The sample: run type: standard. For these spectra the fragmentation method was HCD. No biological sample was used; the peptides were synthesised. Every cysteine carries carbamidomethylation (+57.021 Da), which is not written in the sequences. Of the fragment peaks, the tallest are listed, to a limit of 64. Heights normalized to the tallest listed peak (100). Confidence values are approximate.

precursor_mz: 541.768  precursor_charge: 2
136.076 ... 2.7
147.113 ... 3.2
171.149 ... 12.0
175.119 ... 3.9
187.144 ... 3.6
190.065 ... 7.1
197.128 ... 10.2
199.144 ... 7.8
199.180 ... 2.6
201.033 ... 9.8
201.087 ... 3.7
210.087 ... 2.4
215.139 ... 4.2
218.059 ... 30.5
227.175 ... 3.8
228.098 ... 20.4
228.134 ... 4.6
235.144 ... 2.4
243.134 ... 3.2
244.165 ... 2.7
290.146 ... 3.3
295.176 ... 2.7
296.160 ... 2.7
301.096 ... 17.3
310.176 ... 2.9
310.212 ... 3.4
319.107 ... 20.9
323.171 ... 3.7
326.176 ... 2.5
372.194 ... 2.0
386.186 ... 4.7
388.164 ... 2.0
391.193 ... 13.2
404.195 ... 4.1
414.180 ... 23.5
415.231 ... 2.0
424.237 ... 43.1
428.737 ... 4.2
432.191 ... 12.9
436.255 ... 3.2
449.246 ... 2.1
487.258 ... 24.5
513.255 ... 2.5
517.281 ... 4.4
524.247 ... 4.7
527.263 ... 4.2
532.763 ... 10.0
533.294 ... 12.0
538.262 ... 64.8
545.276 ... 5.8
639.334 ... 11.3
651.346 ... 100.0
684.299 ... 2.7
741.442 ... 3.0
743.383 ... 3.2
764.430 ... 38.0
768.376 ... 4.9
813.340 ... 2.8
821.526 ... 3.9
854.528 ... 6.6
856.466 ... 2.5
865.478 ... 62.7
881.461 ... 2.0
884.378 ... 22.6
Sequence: GCTIIFTDR [confident]
Elemental formula: C46H75N13O15S
Observed mass: 1081.521 Da
Stretches of unproven order: none
Ions assigned:
| m/z | ion |
|---|---|
| 175.119 | y1 |
| 187.144 | internal TI-28 |
| 190.065 | a2 |
| 197.128 | internal TI-18 |
| 199.180 | internal II-28 |
| 215.139 | internal TI |
| 218.059 | b2 |
| 227.175 | internal II |
| 290.146 | y2 |
| 301.096 | b3-18 |
| 319.107 | b3 |
| 326.176 | y5(2+) |
| 391.193 | y3 |
| 404.195 | a4 |
| 414.180 | b4-18 |
| 424.237 | y7-18(2+) |
| 432.191 | b4 |
| 513.255 | y8(2+) |
| 517.281 | a5 |
| 527.263 | b5-18 |
| 532.763 | precursor-18(2+) |
| 538.262 | y4 |
| 545.276 | b5 |
| 651.346 | y5 |
| 764.430 | y6 |
| 865.478 | y7 |